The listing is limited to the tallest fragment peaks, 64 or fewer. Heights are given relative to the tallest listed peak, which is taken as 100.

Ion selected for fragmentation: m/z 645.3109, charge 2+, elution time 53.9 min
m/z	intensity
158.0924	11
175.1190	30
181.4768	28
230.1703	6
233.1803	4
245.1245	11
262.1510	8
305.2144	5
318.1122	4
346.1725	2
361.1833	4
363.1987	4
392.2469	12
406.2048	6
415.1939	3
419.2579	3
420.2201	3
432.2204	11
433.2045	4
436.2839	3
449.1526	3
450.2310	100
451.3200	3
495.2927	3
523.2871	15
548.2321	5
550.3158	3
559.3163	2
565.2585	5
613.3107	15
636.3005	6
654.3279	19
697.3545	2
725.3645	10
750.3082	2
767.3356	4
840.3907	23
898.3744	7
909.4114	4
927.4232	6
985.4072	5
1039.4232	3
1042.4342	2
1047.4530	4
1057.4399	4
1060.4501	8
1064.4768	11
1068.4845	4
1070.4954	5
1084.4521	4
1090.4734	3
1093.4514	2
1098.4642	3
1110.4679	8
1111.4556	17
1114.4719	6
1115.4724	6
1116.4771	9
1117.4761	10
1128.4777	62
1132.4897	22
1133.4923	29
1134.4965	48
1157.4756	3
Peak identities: 158.0924 y1-NH3 | 175.1190 y1 | 245.1245 y2-NH3 | 262.1510 y2 | 305.2144 whole tag | 318.1122 int. MAD | 346.1725 y3-NH3 | 363.1987 y3 | 392.2469 b1 | 432.2204 y4-H2O | 433.2045 y4-NH3 | 449.1526 int. MMAD | 450.2310 y4 | 495.2927 a2 | 523.2871 b2 | 548.2321 y5-NH3 | 565.2585 y5 | 636.3005 y6 | 654.3279 b3 | 725.3645 b4 | 750.3082 y7-NH3 | 767.3356 y7 | 840.3907 b5 | 898.3744 y8 | 909.4114 b6-H2O | 927.4232 b6
Call: (+304.21)-SMMADSTSR (99%)
Precursor neutral mass: 1288.607 Da | Residues the ladder does not order: none

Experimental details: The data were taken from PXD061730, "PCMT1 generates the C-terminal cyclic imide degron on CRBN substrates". Organisms in this study: Homo sapiens and Mus musculus. Experimental condition: run type: fraction series; material: hippocampus; tmt channels: wild type and Crbn knockout mice (4 each); fraction: 7. The protein sample was treated with trypsin for digestion. Data were collected with HCD fragmentation on Orbitrap Eclipse.